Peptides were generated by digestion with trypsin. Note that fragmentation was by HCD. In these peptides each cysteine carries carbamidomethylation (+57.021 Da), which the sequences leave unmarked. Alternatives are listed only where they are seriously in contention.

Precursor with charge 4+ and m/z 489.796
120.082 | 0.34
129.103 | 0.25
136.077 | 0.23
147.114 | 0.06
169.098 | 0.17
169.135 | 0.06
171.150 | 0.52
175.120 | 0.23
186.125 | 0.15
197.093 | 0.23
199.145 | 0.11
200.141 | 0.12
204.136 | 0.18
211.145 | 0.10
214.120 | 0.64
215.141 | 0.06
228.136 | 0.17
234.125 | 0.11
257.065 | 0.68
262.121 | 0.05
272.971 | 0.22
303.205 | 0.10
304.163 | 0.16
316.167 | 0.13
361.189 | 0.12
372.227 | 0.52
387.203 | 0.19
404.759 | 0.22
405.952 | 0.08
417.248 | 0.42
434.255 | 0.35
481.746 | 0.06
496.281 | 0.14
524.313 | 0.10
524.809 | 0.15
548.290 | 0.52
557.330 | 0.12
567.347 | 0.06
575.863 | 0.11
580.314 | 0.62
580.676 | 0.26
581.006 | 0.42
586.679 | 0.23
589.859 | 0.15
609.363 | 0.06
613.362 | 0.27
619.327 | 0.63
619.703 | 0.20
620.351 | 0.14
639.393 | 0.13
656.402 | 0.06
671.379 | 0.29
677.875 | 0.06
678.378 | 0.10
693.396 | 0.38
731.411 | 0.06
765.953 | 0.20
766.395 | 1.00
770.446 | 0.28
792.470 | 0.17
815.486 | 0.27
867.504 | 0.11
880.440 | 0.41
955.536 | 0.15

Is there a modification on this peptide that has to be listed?
None.

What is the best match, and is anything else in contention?
VVQVYRKKYVIYIER
Est. probability: 0.99
Also possible: none

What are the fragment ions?
175.120 -> y1 | 304.163 -> y2 | 417.248 -> y3 | 580.314 -> y4 | 693.396 -> y5 | 792.470 -> y6 | 955.536 -> y7 | 765.953 -> y11^2 | 815.486 -> y12^2 | 586.679 -> y13^3 | 619.703 -> y14^3 | 199.145 -> b2 | 171.150 -> a2 | 136.077 -> immonium Y

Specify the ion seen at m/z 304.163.
The annotation at m/z 304.163 is y2, which stands for the last 2 residues (ER), charge 1+.

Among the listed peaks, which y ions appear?
y1, y2, y3, y4, y5, y6, y7, y11, y12, y13 and y14.